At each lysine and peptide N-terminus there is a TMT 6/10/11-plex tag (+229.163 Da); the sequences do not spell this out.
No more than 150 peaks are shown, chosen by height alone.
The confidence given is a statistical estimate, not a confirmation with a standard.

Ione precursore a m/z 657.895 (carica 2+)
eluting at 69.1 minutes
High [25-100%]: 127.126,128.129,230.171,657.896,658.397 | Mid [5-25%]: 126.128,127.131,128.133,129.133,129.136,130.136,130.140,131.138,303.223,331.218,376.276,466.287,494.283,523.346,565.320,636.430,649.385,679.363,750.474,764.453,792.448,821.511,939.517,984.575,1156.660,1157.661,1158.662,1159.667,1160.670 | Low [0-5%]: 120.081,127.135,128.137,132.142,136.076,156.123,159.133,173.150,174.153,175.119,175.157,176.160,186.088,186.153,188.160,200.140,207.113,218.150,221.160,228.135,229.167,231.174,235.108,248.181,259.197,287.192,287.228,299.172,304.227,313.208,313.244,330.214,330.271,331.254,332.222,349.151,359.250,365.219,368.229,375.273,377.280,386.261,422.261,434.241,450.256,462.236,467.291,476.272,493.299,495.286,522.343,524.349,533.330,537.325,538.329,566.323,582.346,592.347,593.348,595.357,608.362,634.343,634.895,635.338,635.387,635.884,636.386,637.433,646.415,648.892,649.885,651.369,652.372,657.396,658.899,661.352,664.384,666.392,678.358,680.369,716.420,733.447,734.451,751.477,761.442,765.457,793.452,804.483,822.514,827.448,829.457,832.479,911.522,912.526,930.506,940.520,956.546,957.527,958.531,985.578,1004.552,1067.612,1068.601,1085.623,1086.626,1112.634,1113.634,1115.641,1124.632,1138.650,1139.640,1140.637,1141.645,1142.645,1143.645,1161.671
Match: TYANLFK
Posterior probability: 0.99
Molecular formula: C57[13C]8H101N11[15N]2O15; Cleavages seen: 6 of 6; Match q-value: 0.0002; Source protein: Rasputin (rin, Q9NH72); Position in protein: 384-390; Organism: Drosophila melanogaster; Observed mass: 1313.775 Da; Order not fixed by the main ion series: none
Annotated peaks: Imm-F = 120.081, tag reporter = 126.128, tag reporter = 127.126, tag reporter = 127.131, tag reporter = 127.135, tag reporter = 128.129, tag reporter = 128.133, tag reporter = 128.137, tag reporter = 129.133, tag reporter = 129.136, tag reporter = 130.136, tag reporter = 130.140, tag reporter = 131.138, tag reporter 13C = 132.142, Imm-Y = 136.076, internal AN = 186.088, internal NL-CO = 200.140, internal YA-CO = 207.113, internal NL = 228.135, whole tag = 230.171, whole tag 13C = 231.174, internal YA = 235.108, internal ANL = 299.172, a1 = 303.223, a1 13C = 304.227, b1 = 331.218, b1 13C = 332.222, internal YAN = 349.151, y1-NH3 = 359.250, y1 = 376.276, y1 13C = 377.280, internal YANL = 462.236, a2 = 466.287, a2 13C = 467.291, b2-H2O = 476.272, b2 = 494.283, b2 13C = 495.286, y2 = 523.346, y2 13C = 524.349, a3 = 537.325, a3 13C = 538.329, b3 = 565.320, b3 13C = 566.323, y3 = 636.430, y3 13C = 637.433, precursor-H2O(2+) = 648.892, precursor-NH3(2+) = 649.385, precursor-NH3(2+) 13C = 649.885, a4 = 651.369, a4 13C = 652.372, precursor(2+) = 657.896, precursor(2+) 13C = 658.397, precursor(2+) 13C2 = 658.899, b4-H2O = 661.352, b4 = 679.363, b4 13C = 680.369, y4-NH3 = 733.447, y4-NH3 13C = 734.451, y4 = 750.474, y4 13C = 751.477, a5 = 764.453, a5 13C = 765.457, b5 = 792.448, b5 13C = 793.452, y5-NH3 = 804.483, y5 = 821.511, y5 13C = 822.514, a6 = 911.522, a6 13C = 912.526, b6 = 939.517, b6 13C = 940.520, y6 = 984.575, y6 13C = 985.578

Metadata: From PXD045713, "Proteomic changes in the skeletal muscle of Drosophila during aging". The origin of the sample is Drosophila melanogaster. Experimental condition: run type: fraction series; strain: w1118; material: thorax (skeletal muscle), male; mixed conditions: age 1 week and 8 weeks; fraction: 11. Digestion protease: trypsin. Data were collected with HCD fragmentation on Orbitrap Fusion.